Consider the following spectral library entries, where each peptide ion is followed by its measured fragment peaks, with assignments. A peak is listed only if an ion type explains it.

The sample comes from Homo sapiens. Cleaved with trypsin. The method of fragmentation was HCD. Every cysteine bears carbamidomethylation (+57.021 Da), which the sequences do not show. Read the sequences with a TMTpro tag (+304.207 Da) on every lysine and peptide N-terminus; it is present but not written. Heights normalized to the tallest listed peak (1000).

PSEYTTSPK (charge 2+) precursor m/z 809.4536
136.076; I=49 [immonium Y] / 305.215; I=274 [tag ion] /
451.321; I=155 [y(1)] / 461.305; I=45 [a(2)] /
489.300; I=102 [b(2)] / 548.374; I=1000 [y(2)] /
590.348; I=108 [a(3)] / 618.342; I=387 [b(3)] /
635.406; I=314 [y(3)] / 736.453; I=213 [y(4)] /
753.410; I=122 [a(4)] / 781.405; I=280 [b(4)] /
800.444; I=54 [parent-H2O++] / 837.500; I=214 [y(5)] /
864.440; I=79 [b(5)-H2O] / 882.454; I=249 [b(5)] /
955.503; I=49 [a(6)] / 965.489; I=128 [b(6)-H2O] /
983.500; I=240 [b(6)] / 1000.564; I=154 [y(6)] /
1042.540; I=99 [a(7)] / 1052.524; I=192 [b(7)-H2O] /
1070.534; I=241 [b(7)]
Confidence: very high